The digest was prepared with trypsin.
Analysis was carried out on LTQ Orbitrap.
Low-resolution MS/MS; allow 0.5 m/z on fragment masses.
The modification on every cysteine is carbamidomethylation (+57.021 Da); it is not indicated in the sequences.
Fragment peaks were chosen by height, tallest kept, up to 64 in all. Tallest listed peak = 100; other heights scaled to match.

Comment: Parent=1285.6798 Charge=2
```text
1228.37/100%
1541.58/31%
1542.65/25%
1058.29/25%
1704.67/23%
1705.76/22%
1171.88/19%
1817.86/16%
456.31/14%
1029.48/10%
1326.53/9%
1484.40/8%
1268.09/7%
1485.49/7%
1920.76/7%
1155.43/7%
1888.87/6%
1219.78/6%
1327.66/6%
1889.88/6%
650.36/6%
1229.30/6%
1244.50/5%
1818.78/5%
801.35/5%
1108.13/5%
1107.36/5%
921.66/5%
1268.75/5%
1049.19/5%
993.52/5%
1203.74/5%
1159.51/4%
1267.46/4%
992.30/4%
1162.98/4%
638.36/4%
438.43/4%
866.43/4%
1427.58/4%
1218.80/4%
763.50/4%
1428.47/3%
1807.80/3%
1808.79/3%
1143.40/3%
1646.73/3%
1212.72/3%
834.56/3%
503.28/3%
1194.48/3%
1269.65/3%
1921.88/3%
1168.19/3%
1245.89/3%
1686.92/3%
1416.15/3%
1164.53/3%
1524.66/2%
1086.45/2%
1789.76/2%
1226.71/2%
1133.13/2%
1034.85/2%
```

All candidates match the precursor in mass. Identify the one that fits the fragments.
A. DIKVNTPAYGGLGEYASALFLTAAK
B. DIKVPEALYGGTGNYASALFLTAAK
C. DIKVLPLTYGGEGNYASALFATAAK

DIKVPEALYGGTGNYASALFLTAAK, labeled B. Matched b and y ions: 19 for A, 30 for B and 6 for C.

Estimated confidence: near certain
Assigned peaks: b4 (456.31), y5 (503.28), y6 (650.36), y7 (763.50), b8 (866.43), y10 (992.30), b9 (1029.48), a10 or y21^2+ (1058.29), b10 (1086.45), b11 (1143.40), y11 (1155.43), y23^2+ (1171.88), y24^2+ (1228.37), b12 (1244.50), y13 (1326.53), y13 M+1 (1327.66), y14 (1427.58), y14 M+1 (1428.47), y16-17 (1524.66), y16 (1541.58), y16 M+1 (1542.65), y17 (1704.67), y17 M+1 (1705.76), b18-18 (1789.76), b18 (1807.80), b18 M+1 (1808.79), y18 (1817.86), y18 M+1 (1818.78), y19 (1888.87), y19 M+1 (1889.88), b19 (1920.76), b19 M+1 (1921.88)